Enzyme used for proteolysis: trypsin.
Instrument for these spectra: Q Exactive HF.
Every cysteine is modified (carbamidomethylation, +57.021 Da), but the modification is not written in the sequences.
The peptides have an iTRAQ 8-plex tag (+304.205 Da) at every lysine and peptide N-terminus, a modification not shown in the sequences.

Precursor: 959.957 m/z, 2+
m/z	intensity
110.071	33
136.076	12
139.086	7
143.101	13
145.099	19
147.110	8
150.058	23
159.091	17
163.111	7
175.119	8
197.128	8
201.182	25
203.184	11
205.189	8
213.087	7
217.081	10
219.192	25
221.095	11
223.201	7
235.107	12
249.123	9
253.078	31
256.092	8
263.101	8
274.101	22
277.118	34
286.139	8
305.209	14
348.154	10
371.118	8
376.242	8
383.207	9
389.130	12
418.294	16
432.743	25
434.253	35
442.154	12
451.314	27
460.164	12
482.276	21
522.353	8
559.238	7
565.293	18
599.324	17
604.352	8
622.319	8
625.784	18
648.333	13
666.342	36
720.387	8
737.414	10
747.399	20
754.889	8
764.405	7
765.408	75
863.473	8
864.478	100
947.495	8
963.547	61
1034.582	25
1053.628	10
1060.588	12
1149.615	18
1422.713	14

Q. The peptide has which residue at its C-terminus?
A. Methionine, M.

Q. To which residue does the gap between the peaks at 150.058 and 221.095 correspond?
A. The spacing comes out at 71.037. That corresponds to alanine (A), residue mass 71.037.

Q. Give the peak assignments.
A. 150.058 y1, 217.081 internal DT, 221.095 y2, 235.107 internal DF-CO, 249.123 internal FE-CO, 256.092 internal DTG-H2O, 263.101 internal DF, 274.101 internal DTG, 277.118 internal FE, 286.139 internal VAD, 305.209 whole tag, 348.154 internal FEA, 389.130 internal DTGD, 434.253 b1, 565.293 b2, 648.333 b3-H2O, 666.342 b3, 737.414 a4, 747.399 b4-H2O, 765.408 b4, 864.478 b5, 963.547 b6, 1034.582 b7, 1149.615 b8, 1422.713 b11

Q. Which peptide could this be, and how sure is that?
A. {"EMTVVVADTGDFEAM": 0.99}

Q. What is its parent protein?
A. Transaldolase (C7M84_011274, A0A3R7M947), residues 20 to 34.

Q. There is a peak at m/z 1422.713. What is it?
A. Ion: b11. m/z: 1422.713. Corresponds to the first 11 residues (EMTVVVADTGD), charge 1+.